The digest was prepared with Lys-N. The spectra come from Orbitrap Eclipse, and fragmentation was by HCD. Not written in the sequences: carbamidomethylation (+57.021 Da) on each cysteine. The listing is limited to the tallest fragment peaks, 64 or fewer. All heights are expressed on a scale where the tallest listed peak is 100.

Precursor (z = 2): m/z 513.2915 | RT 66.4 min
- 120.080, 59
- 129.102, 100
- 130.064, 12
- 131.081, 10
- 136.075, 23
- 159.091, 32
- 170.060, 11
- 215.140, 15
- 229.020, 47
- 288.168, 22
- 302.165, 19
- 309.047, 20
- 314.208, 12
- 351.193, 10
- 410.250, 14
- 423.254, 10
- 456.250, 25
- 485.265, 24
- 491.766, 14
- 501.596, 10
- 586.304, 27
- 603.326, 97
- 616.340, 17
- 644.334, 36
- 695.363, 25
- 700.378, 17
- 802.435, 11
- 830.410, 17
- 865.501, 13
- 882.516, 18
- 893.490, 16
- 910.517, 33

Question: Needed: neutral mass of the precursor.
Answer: (m/z − 1.00728) × 2 = 1024.568 Da.

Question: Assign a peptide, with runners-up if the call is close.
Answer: KVNNFPPLP (confidence 99%)

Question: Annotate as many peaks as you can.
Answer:
* 120.080 = imm F
* 302.165 = b5++
* 423.254 = y4+
* 456.250 = b4+
* 586.304 = b5-NH3+
* 603.326 = b5+
* 700.378 = b6+
* 882.516 = a8+
* 893.490 = b8-NH3+
* 910.517 = b8+

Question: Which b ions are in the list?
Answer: b4, b5, b6 and b8.

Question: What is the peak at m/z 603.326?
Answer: m/z: 603.326 | Ion: b5+ | Description: the first 5 residues (KVNNF), charge 1+

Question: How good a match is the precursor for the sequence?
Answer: Theoretical m/z = 513.2926, thus error = -2.1 ppm.

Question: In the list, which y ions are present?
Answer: y4.